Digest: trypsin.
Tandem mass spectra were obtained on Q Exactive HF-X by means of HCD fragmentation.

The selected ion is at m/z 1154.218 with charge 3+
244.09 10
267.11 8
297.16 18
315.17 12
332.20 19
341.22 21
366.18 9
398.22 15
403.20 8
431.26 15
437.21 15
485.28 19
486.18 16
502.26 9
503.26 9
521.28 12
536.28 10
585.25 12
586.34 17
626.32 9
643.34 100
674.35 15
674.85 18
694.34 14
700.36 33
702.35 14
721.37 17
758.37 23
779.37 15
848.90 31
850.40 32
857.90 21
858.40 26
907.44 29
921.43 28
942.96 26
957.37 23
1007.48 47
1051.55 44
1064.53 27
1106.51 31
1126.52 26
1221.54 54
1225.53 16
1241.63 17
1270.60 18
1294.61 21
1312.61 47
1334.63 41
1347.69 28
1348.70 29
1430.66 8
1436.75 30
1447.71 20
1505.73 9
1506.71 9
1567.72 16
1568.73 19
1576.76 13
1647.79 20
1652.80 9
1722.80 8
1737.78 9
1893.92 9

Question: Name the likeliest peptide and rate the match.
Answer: FLHTNSTSHTWPFSAVAELIDNAYDPDVNAK (confidence 99%)

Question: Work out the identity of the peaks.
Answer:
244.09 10 ?
267.11 8 ?
297.16 18 ?
315.17 12 y3-NH3
332.20 19 y3
341.22 21 ?
366.18 9 ?
398.22 15 b3
403.20 8 internal-PFSA
431.26 15 y4
437.21 15 ?
485.28 19 ?
486.18 16 ?
502.26 9 internal-PFSAV
503.26 9 ?
521.28 12 ?
536.28 10 ?
585.25 12 ?
586.34 17 ?
626.32 9 y6-NH3
643.34 100 y6
674.35 15 ?
674.85 18 ?
694.34 14 ?
700.36 33 ?
702.35 14 ?
721.37 17 ?
758.37 23 y7
779.37 15 ?
848.90 31 b15-H2O²⁺
850.40 32 ?
857.90 21 b15²⁺
858.40 26 b15²⁺ M+1
907.44 29 b16²⁺
921.43 28 y8
942.96 26 b17²⁺
957.37 23 ?
1007.48 47 b18²⁺
1051.55 44 ?
1064.53 27 ?
1106.51 31 y10
1126.52 26 b10
1221.54 54 y11
1225.53 16 ?
1241.63 17 ?
1270.60 18 ?
1294.61 21 b11-H2O
1312.61 47 b11
1334.63 41 y12
1347.69 28 ?
1348.70 29 ?
1430.66 8 ?
1436.75 30 ?
1447.71 20 y13
1505.73 9 ?
1506.71 9 b27-H2O²⁺
1567.72 16 ?
1568.73 19 ?
1576.76 13 y14
1647.79 20 y15
1652.80 9 ?
1722.80 8 ?
1737.78 9 ?
1893.92 9 ?

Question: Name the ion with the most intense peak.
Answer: At m/z 643.34: y6, corresponding to the last 6 residues (PDVNAK), charge 1+.